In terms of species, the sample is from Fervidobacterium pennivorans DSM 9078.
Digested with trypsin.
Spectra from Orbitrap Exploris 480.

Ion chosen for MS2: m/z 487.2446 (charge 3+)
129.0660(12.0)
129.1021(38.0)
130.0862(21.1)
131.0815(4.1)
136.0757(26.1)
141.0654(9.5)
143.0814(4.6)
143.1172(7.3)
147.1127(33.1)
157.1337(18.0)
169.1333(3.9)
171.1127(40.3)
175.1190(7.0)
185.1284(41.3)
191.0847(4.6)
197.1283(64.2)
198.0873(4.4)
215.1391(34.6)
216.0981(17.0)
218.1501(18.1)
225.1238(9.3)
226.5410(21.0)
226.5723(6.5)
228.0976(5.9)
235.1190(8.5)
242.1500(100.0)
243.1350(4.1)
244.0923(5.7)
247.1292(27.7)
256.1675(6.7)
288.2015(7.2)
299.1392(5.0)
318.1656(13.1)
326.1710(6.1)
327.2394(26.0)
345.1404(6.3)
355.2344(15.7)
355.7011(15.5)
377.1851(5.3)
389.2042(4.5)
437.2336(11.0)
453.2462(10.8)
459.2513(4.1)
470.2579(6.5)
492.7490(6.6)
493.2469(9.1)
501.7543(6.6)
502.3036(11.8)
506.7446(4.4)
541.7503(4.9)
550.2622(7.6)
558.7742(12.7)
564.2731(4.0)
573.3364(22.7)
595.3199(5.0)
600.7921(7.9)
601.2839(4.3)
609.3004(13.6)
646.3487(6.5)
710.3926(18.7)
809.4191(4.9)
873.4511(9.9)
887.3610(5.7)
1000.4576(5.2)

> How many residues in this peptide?
Number of residues: 13.

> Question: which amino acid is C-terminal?
That is lysine (K).

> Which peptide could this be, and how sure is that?
- ELTNEYHAGNIAK, 99%

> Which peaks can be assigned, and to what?
147.1127 -> y(1)+; 218.1501 -> y(2)+; 502.3036 -> y(5)+; 573.3364 -> y(6)+; 710.3926 -> y(7)+; 355.7011 -> y(7)++; 873.4511 -> y(8)+; 437.2336 -> y(8)++; 501.7543 -> y(9)++; 558.7742 -> y(10)++; 609.3004 -> y(11)++; 243.1350 -> b(2)+; 129.1021 -> y(1)-H2O+; 130.0862 -> y(1)-NH3+; 492.7490 -> y(9)-H2O++; 493.2469 -> y(9)-NH3++; 550.2622 -> y(10)-NH3++; 600.7921 -> y(11)-NH3++; 225.1238 -> b(2)-H2O+; 326.1710 -> b(3)-H2O+; 215.1391 -> a(2)+; 345.1404 -> internal TNE; 136.0757 -> imm(Y)

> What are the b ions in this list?
b2.

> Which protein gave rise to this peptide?
Alanine--tRNA ligase (alaS, H9U9P0), residues 812 to 824.

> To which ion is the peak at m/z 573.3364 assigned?
It is y(6)+ at m/z 573.3364: the last 6 residues (AGNIAK), charge 1+.

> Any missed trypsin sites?
No missed sites.